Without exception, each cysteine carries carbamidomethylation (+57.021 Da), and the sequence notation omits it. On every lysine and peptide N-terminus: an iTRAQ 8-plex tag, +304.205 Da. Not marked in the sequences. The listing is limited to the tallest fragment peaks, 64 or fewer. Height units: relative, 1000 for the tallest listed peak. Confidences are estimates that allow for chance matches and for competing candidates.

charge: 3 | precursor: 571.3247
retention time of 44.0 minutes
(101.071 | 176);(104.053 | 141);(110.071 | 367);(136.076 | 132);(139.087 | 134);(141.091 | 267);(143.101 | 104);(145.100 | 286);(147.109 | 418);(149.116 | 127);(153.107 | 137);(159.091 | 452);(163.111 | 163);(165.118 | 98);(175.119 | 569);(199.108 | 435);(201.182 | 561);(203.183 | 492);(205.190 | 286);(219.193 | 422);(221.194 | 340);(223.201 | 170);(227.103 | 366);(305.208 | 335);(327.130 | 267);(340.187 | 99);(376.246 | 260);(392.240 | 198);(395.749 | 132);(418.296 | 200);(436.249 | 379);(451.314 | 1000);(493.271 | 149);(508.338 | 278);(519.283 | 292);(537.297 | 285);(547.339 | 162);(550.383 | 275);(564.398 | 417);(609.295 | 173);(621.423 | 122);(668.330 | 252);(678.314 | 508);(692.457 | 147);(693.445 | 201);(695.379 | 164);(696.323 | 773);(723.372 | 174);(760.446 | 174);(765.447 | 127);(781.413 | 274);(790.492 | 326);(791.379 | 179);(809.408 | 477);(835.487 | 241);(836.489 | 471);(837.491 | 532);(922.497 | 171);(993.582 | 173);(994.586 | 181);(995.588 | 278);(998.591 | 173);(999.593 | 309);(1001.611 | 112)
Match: SCGSLLPELK (confidence 90%)
Modified residues: only the fixed ones | Error: -16.2 ppm | Explained intensity: 30% | Bond coverage: 8 of 9 | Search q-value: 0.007 | Neutral mass: 1710.952 Da
Fragment matches: y1 (451.314); b4 (696.323); b4-H2O (678.314); b5 (809.408); y2 (564.398); intact tag (305.208); y4 (790.492); a5 (781.413); a4 (668.330); y3 (693.445); b1 (392.240); b3 (609.295); b6 (922.497); y4²⁺ (395.749); int. LPE (340.187)

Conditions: Biological source: Capra hircus. Recorded for this sample: strain: Anhui white goat; material: ovary; itraq mix: prepubertal and pubertal ovaries. Peptides were generated by digestion with trypsin. The peptides were measured on Q Exactive HF.